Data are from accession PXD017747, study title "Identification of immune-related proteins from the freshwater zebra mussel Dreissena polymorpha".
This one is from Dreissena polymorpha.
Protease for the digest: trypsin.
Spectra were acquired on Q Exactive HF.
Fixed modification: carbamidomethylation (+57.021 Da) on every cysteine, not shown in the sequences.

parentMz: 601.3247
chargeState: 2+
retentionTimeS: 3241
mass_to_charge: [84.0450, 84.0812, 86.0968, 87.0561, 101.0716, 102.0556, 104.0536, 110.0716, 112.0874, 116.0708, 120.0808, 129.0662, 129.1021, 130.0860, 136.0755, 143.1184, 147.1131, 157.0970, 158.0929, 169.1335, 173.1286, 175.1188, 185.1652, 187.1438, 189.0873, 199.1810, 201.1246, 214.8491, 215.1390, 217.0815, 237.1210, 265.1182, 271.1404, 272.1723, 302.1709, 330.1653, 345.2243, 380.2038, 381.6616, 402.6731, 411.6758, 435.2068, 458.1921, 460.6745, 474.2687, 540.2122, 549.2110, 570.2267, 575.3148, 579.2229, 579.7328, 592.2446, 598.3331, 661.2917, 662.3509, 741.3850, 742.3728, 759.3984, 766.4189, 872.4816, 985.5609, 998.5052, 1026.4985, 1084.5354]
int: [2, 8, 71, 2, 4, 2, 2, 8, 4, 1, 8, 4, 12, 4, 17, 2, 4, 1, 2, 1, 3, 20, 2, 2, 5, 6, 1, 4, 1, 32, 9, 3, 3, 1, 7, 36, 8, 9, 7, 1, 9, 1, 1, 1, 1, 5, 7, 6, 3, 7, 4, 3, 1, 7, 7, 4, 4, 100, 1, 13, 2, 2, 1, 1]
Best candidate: TDIIPSTEGIR
Estimated confidence: 0.99
Next best: -
Chemical formula: C51H88N14O19
Precursor error: -0.1 ppm
Bonds covered: 8 of 10
Taxon: Dreissena polymorpha
Precursor neutral mass: 1200.635 Da
Order taken from the database: T1-D2, G9-I10
Fragment assignments:
175.1188: y1 +R
345.2243: y3 +GI
474.2687: y4 +E
575.3148: y5 +T
662.3509: y6 +S
759.3984: y7 +P
380.2038: y7++
872.4816: y8 +I
985.5609: y9 +I
217.0815: b2 +TD
330.1653: b3 +I
158.0929: y1-NH3
741.3850: y7-H2O
742.3728: y7-NH3
189.0873: a2
302.1709: a3
84.0450: Imm-E-H2O
86.0968: Imm-L/I
102.0556: Imm-E
112.0874: Imm-R-NH3